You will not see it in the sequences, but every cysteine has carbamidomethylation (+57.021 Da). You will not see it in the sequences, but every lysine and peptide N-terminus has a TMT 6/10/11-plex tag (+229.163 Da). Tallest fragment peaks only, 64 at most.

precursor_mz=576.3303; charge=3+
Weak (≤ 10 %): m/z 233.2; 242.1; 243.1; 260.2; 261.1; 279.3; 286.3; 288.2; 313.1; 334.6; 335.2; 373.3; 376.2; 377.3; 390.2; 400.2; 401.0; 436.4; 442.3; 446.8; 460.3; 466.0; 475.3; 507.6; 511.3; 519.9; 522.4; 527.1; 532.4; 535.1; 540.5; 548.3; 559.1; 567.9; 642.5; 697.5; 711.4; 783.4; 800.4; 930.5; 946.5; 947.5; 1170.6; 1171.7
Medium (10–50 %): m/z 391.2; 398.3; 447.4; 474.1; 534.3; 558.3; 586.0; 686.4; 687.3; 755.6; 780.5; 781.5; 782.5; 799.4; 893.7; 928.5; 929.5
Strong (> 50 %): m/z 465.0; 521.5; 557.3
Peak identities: 288.2 y2+ +LR; 460.3 y4+ +GD; 557.3 y5+ +P; 279.3 y5++; 686.4 y6+ +E; 799.4 y7+ +L; 400.2 y7++; 946.5 y8+ +F; 474.1 y8++; 781.5 b5+; 928.5 b6+ +F; 465.0 b6++; 521.5 b7++ +L; 1170.6 b8+ +E; 586.0 b8++; 442.3 y4-H2O+; 711.4 b11-H2O++; 391.2 y7-H2O++ or b5++; 558.3 y5+ iso1; 687.3 y6+ iso1; 782.5 b5+ iso1; 800.4 y7+ iso1; 929.5 b6+ iso1; 947.5 y8+ iso1; 1171.7 b8+ iso1
Likeliest peptide: MLPPLFLEPGDLR (confidence 99%)
Precursor mass error: +0.0 ppm
Protein match: Cytochrome c oxidase subunit 2 (MT-CO2, P00403)
Position in protein: 122-134
Species: Homo sapiens
Observed mass: 1725.969 Da
Order not shown by the fragments: M1-L5, G10-D11, L12-R13

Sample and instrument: The biological material was derived from Homo sapiens. Experimental condition: fraction: 2. The protease used was trypsin. Run on Orbitrap Fusion Lumos, fragmented with CID. Fragments were measured at unit resolution, so match them within 0.5 m/z.